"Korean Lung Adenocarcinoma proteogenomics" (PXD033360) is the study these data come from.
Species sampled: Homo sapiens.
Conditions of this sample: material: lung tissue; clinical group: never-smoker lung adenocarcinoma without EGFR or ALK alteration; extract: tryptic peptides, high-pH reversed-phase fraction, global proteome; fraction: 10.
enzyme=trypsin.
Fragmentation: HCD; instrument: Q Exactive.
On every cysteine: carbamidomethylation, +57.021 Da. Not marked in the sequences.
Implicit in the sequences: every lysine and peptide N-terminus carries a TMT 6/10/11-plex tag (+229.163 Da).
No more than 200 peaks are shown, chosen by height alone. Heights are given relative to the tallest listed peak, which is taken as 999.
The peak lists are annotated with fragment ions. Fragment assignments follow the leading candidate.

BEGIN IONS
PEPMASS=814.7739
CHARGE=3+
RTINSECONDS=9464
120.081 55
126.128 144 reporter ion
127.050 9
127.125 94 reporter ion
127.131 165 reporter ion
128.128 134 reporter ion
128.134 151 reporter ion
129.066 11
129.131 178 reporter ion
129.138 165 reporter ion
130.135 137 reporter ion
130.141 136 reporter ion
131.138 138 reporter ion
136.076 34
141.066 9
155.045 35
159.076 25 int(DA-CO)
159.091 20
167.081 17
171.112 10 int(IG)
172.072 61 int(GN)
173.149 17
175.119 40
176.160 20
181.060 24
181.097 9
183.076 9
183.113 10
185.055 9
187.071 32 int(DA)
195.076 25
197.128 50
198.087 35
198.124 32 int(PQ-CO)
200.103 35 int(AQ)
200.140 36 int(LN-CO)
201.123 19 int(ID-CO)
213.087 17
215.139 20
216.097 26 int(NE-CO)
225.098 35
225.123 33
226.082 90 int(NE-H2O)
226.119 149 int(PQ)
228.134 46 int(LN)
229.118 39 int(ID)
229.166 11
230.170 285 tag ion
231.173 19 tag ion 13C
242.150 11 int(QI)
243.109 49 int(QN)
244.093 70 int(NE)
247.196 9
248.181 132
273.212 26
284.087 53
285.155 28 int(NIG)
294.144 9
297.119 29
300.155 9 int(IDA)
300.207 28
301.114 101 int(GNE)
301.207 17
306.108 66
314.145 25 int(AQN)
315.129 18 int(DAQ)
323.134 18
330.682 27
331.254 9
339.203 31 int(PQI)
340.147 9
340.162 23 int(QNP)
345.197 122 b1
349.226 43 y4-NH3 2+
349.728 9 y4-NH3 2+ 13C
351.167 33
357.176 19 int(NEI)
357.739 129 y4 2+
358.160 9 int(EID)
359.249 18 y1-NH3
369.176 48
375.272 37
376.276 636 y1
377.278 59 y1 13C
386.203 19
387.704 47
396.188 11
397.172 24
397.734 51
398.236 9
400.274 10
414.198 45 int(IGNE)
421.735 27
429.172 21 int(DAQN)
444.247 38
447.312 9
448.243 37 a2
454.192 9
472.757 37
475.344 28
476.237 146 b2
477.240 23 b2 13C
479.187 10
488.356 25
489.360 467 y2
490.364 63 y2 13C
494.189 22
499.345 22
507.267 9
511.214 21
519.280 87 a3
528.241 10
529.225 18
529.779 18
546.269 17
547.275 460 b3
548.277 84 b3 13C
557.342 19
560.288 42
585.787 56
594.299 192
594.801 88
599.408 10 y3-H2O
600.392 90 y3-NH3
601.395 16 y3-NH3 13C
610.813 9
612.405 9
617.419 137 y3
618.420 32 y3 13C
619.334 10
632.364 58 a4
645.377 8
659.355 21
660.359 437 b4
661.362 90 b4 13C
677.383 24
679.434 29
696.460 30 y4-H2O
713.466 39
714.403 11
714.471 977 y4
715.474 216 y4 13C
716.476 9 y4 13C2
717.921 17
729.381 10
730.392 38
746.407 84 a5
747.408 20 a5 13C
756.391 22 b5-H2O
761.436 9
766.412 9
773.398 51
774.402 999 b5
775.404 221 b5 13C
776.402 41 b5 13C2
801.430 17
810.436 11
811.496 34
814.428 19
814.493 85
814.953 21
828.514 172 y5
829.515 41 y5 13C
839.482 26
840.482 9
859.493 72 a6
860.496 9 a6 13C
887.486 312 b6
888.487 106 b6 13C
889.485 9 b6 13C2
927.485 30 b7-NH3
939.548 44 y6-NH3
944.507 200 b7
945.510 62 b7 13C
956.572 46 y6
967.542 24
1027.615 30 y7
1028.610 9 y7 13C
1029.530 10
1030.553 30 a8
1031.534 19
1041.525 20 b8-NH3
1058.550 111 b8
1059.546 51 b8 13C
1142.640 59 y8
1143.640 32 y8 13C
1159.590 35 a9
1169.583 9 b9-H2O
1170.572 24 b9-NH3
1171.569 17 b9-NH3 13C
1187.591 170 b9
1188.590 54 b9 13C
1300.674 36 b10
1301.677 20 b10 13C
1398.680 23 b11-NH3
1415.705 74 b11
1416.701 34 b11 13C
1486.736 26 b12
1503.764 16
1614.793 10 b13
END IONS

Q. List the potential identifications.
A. DMALNIGNEIDAQNPQIK
ID confidence: 99%

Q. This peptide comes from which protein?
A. Synaptosomal-associated protein 23 (SNAP23, O00161), residues 168 to 185.

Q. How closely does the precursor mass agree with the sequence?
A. The m/z calculates to 814.7736, so the error is +0.4 ppm.

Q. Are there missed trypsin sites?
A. It has none.

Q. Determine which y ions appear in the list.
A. y1, y2, y3, y4, y5, y6, y7 and y8.